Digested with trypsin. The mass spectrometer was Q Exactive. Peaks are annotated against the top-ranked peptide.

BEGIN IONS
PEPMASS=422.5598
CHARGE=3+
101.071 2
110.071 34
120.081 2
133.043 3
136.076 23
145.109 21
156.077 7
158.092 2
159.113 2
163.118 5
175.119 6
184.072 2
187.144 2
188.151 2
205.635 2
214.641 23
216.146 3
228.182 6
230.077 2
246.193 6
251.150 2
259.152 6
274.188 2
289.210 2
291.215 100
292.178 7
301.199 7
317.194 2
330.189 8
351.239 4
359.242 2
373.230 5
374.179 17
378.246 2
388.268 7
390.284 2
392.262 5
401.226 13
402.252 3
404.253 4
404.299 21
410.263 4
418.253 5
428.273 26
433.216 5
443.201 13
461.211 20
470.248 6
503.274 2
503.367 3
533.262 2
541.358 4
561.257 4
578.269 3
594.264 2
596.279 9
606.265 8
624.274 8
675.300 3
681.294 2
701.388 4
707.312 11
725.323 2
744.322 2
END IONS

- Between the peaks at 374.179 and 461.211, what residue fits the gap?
  Measured gap 87.032 versus residue mass 87.032: a match to serine (S).

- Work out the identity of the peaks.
  291.22 = y1, 428.27 = y2, 214.64 = y2^2, 541.36 = y3, 259.15 = b1, 374.18 = b2, 461.21 = b3, 624.27 = b4, 725.32 = b5, 274.19 = y1-NH3, 410.26 = y2-H2O, 443.20 = b3-H2O, 606.27 = b4-H2O, 707.31 = b5-H2O, 433.22 = a3, 596.28 = a4, 251.15 = internal-LH, 110.07 = immonium H, 136.08 = immonium Y, 145.11 = whole tag

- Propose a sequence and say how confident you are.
  (itraq4)-NDSYTLHK(itraq4)
How sure: 90%
Other candidates: none close

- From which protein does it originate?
  26S proteasome regulatory subunit 8 (Psmc5, P62196), residues 118 to 125.